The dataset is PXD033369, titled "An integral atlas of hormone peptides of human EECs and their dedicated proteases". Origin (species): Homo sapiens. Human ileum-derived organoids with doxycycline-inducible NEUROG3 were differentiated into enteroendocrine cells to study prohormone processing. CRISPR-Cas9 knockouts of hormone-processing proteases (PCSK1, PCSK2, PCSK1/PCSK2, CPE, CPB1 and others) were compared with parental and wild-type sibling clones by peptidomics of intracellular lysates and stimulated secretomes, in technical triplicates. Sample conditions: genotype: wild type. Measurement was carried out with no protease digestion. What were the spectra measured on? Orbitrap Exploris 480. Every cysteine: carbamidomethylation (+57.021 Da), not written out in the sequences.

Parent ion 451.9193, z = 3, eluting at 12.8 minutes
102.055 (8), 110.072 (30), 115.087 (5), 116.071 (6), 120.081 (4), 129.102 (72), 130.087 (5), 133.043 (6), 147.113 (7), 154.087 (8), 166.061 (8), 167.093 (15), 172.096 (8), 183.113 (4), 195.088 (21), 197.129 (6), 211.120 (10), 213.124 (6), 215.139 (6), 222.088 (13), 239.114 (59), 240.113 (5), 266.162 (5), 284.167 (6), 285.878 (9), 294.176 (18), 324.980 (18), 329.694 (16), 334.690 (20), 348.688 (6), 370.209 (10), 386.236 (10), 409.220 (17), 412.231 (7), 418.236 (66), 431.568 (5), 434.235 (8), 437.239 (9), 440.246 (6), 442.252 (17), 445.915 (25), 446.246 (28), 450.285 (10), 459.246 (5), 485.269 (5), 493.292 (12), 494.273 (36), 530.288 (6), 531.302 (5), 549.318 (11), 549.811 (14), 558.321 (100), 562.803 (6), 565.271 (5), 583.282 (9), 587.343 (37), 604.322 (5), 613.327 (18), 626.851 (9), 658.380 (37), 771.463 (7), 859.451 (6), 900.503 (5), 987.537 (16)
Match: THKSEIAHRFK [secure, 99%]
Modified residues: none | Calculated mass: 1352.7313 Da | Precursor mass error: +3.5 ppm | Share of listed intensity explained: 67% | Bonds covered: 9 of 10 | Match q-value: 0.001 | Protein's organism: Bos taurus | Neutral mass: 1352.736 Da
Assigned peaks:
102.055,Imm-E
110.072,Imm-H
120.081,Imm-F
129.102,y(1)-18
130.087,y(1)-17
147.113,y(1)
211.120,a(2)
239.114,b(2)
266.162,internal-HK
329.694,y(5)^2+
348.688,b(6)^2+
386.236,y(6)^2+
418.236,y(10)^3+
445.915,parent-18^3+
446.246,parent-17^3+
450.285,y(3)
485.269,y(8)-18^2+
494.273,y(8)^2+
549.318,y(9)-18^2+
549.811,y(9)-17^2+
558.321,y(9)^2+
565.271,b(5)-18
583.282,b(5)
587.343,y(4)
604.322,b(10)^2+
626.851,y(10)^2+
658.380,y(5)
771.463,y(6)
900.503,y(7)
987.537,y(8)